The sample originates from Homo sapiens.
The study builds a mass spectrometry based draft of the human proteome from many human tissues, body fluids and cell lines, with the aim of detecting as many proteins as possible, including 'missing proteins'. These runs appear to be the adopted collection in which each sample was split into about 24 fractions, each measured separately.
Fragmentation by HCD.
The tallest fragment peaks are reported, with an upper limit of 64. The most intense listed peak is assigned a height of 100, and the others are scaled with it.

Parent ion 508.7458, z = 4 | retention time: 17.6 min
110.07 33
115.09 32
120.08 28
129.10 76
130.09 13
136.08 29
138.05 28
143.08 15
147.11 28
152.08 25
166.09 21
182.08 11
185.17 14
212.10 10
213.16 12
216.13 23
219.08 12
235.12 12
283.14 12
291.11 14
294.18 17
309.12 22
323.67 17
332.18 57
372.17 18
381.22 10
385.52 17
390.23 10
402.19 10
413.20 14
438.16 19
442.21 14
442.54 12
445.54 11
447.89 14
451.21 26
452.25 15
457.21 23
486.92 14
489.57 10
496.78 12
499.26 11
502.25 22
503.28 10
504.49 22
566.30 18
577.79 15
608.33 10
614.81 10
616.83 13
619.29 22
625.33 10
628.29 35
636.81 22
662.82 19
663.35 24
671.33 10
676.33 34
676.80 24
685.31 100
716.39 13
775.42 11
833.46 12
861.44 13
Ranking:
1. [+42.0106]-HEEAPGHRPTTNPNASKF, very strong
Modified residues: acetylation on the N-terminus
Monoisotopic mass: 2030.9559 Da
Bonds covered: 11 of 17
Species: Homo sapiens
Measured neutral mass: 2030.954 Da
Explained peaks:
imm H 110.07
imm F 120.08
a1 152.08
y1 166.09
int. NP 212.10
int. SK 216.13
int. PNA 283.14
b2-H2O 291.11
y2 294.18
b2 309.12
y6-NH3++ 323.67
y6++ 332.18
y3 381.22
b10+++ 385.52
b3 438.16
y4 452.25
b12+++ 457.21
b13+++ 489.57
prec-NH3++++ 504.49
y5 566.30
y11++ 616.83
b11-H2O++ 619.29
b11++ 628.29
y6 663.35
b12-NH3++ 676.80
b12++ 685.31